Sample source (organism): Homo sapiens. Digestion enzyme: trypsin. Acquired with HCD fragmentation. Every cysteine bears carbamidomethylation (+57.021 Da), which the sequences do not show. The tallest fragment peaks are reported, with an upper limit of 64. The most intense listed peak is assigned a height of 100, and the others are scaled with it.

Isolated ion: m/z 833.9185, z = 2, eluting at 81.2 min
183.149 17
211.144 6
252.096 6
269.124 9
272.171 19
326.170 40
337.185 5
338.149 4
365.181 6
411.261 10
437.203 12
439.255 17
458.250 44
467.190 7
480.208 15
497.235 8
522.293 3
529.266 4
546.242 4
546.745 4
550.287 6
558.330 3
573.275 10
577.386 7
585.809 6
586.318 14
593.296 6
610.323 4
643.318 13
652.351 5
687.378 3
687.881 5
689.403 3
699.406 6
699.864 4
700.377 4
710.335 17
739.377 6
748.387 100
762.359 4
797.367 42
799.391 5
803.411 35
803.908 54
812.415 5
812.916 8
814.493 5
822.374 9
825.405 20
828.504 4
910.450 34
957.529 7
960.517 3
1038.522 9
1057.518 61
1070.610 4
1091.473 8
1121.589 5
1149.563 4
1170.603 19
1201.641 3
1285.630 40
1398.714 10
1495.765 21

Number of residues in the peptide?
13 residues in total.

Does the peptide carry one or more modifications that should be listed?
Modified: yes (carbamylation on the N-terminus).

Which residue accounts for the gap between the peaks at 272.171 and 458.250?
Measured gap 186.079 versus residue mass 186.079: a match to tryptophan (W).

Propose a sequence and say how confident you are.
(carb)-QPIDIFLSHDWPR
Assignment confidence: secure, 99%

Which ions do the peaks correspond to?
{"y2": 272.171, "y3": 458.250, "y4": 573.275, "y5": 710.335, "y6": 797.367, "y7": 910.450, "y8": 1057.518, "y8++": 529.266, "y9": 1170.603, "y9++": 585.809, "y10": 1285.630, "y10++": 643.318, "y11": 1398.714, "y11++": 699.864, "y12": 1495.765, "y12++": 748.387, "b2": 269.124, "b4": 497.235, "b5": 610.323, "b2-NH3": 252.096, "b3-NH3": 365.181, "b4-NH3": 480.208, "b5-NH3": 593.296, "b6-H2O": 739.377, "precursor-NH3++": 825.405, "int. PI-CO": 183.149, "int. PI": 211.144, "int. PID": 326.170, "int. PIDI": 439.255, "int. PIDIFL": 699.406}

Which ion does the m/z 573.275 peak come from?
Peak at m/z 573.275, assigned y4: the last 4 residues (DWPR), charge 1+.